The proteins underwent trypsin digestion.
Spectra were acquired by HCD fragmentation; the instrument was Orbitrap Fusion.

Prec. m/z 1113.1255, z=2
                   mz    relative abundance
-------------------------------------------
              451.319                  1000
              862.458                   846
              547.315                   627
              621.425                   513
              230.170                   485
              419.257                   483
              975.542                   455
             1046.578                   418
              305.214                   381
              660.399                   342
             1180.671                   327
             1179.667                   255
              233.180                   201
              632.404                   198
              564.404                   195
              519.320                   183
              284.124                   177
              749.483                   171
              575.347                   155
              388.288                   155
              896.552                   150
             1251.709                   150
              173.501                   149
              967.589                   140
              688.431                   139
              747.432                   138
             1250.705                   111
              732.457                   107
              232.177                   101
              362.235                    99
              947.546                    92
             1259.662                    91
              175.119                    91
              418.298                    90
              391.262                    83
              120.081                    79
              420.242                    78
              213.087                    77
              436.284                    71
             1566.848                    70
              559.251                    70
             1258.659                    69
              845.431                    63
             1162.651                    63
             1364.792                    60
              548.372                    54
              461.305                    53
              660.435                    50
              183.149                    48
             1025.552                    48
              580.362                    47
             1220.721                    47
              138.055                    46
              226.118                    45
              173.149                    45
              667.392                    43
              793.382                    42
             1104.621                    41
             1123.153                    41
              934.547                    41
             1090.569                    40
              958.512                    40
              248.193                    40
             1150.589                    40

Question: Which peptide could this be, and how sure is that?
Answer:
  [TMTpro]-NQISDIAPDAFQGLK[TMTpro] [almost certain]

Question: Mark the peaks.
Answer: y1 at 451.319; y2 at 564.404; y3 at 621.425; y4 at 749.483; y5 at 896.552; y6 at 967.589; y8 at 1179.667; y9 at 1250.705; b1 at 419.257; b2 at 547.315; b3 at 660.399; b4 at 747.432; b5 at 862.458; b6 at 975.542; b7 at 1046.578; b9 at 1258.659; y4-NH3 at 732.457; y8-NH3 at 1162.651; b5-NH3 at 845.431; b6-NH3 at 958.512; a1 at 391.262; a2 at 519.320; a3 at 632.404; a6 at 947.546; int(PD) at 213.087; int(APD) at 284.124; int(PDAFQ) at 559.251; Imm-F at 120.081; whole tag at 305.214; y8 iso1 at 1180.671; y9 iso1 at 1251.709; b9 iso1 at 1259.662

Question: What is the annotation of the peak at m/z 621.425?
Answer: The ion y3 accounts for m/z 621.425: the last 3 residues (GLK), charge 1+.